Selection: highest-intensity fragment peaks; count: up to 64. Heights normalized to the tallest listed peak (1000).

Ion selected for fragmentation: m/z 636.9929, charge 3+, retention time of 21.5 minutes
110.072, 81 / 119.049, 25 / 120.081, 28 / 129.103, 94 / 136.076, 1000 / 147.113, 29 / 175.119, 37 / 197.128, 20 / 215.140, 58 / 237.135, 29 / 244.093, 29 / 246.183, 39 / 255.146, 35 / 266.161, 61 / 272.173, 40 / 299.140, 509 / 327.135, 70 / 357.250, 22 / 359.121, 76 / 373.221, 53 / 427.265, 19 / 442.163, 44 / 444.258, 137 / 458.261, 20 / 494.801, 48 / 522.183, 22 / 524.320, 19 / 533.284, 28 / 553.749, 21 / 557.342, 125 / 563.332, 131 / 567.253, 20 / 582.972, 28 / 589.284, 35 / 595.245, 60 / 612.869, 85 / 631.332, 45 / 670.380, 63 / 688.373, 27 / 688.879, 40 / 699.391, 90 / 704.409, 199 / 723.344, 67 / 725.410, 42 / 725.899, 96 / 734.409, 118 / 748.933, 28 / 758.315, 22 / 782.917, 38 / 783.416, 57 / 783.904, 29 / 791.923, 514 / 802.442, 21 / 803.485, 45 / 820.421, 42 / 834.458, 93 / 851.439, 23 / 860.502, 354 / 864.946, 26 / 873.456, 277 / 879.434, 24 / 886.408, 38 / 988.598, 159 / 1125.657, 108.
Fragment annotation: 175.119 y1 +R, 272.173 y2 +P, 373.221 y3 +T, 444.258 y4 +A, 557.342 y5 +L, 704.409 y6 +F, 803.485 y7 +V, 860.502 y8 +G, 988.598 y9 +K, 494.801 y9²⁺, 1125.657 y10 +H, 563.332 y10²⁺, 612.869 y11²⁺ +V, 670.380 y12²⁺ +D, 734.409 y13²⁺ +Q, 791.923 y14²⁺ +D, 873.456 y15²⁺ +Y, 327.135 b2 +YY, 442.163 b3 +D, 553.749 b9²⁺, 255.146 y2-NH3, 725.410 y13-H2O²⁺, 725.899 y13-NH3²⁺, 782.917 y14-H2O²⁺, 783.416 y14-NH3²⁺, 864.946 y15-NH3²⁺, 299.140 a2, 237.135 VH internal, 244.093 DQ internal, 266.161 HK internal, 359.121 DQD internal, 522.183 YDQD internal, 110.072 imm H, 120.081 imm F, 136.076 imm Y
Candidate sequences:
1) YYDQDVHKGVFLATPR: 0.99
Modified residues: none
Elemental formula: C88H129N23O25
Calculated monoisotopic mass: 1907.9530 Da
Error: +2.0 ppm
Intensity explained: 81%
Protein: Polyamine aminopropyltransferase (speE, Q6LWX0)
Residues: 261-276
Neutral mass: 1907.957 Da
Order not fixed by the main ion series: none

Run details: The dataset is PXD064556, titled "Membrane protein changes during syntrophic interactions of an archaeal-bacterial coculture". The study's record names Nitratidesulfovibrio vulgaris str. Hildenborough and Methanococcus maripaludis S2. Sample conditions: treatment: monoculture; material: whole cells; medium: CCMA medium, anaerobic, 37 °C; time: stationary phase. Proteolysis: trypsin. The instrument in this experiment was Orbitrap Exploris 480; ions were fragmented by HCD.